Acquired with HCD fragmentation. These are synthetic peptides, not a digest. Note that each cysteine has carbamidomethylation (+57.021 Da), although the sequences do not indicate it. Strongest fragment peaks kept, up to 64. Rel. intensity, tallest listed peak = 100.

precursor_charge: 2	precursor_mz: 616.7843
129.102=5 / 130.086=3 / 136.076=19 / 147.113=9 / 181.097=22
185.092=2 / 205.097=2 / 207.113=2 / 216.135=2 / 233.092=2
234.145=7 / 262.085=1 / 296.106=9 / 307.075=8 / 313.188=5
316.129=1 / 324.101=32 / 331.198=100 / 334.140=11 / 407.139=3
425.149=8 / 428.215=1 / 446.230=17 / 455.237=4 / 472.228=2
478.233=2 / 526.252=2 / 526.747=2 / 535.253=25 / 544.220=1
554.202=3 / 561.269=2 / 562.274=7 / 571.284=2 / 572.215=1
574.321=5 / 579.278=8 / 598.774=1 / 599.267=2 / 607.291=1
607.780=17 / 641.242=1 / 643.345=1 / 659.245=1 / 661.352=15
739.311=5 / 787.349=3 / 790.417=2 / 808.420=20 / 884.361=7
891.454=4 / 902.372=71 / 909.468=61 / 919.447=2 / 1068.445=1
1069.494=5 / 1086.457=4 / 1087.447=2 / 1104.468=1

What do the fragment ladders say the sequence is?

Precursor record: m/z 616.7843 | charge 2+ | neutral mass 1231.554 Da.

Beginning at water plus a proton (19.018), read the y ions from the C-terminus:
y1 147.113: +128.095 = K
y2 234.145: +87.032 = S
y3 331.198: +97.053 = P
y4 446.230: +115.032 = D
y5 574.321: +128.091 = K
y6 661.352: +87.031 = S
y7 808.420: +147.068 = F
y8 909.468: +101.048 = T
y9 1069.494: +160.026 = C(+57.02)
MH+ minus the last y ion: 163.07 = Y

In the b series, reading runs from the N-terminus and begins at a proton (1.007):
b2 324.101: +323.094 = possibly C(+57.02) + Y (order not shown)
b3 425.149: +101.048 = T
b4 572.215: +147.066 = F
b5 659.245: +87.030 = S
b6 787.349: +128.104 = K
b7 902.372: +115.023 = D
b9 1086.457: +184.085 = possibly P + S (order not shown)
Step from the last b ion to MH+ less water: 128.09 = K

It matches YCTFSKDPSK, which is 1231.554 Da by calculation.

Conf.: 0.99
Labelled peaks:
  129.102 y1-H2O
  130.086 y1-NH3
  136.076 immonium Y
  147.113 y1
  185.092 PS internal
  216.135 y2-H2O
  234.145 y2
  262.085 CT internal
  296.106 a2
  313.188 y3-H2O
  324.101 b2
  331.198 y3
  407.139 b3-H2O
  425.149 b3
  428.215 y4-H2O
  446.230 y4
  455.237 y8(2+)
  478.233 FSKD internal
  526.252 y9-H2O(2+)
  535.253 y9(2+)
  544.220 a4
  554.202 b4-H2O
  572.215 b4
  574.321 y5
  607.780 prec-H2O(2+)
  641.242 b5-H2O
  643.345 y6-H2O
  659.245 b5
  661.352 y6
  787.349 b6
  790.417 y7-H2O
  808.420 y7
  884.361 b7-H2O
  891.454 y8-H2O
  902.372 b7
  909.468 y8
  1068.445 b9-H2O
  1069.494 y9
  1086.457 b9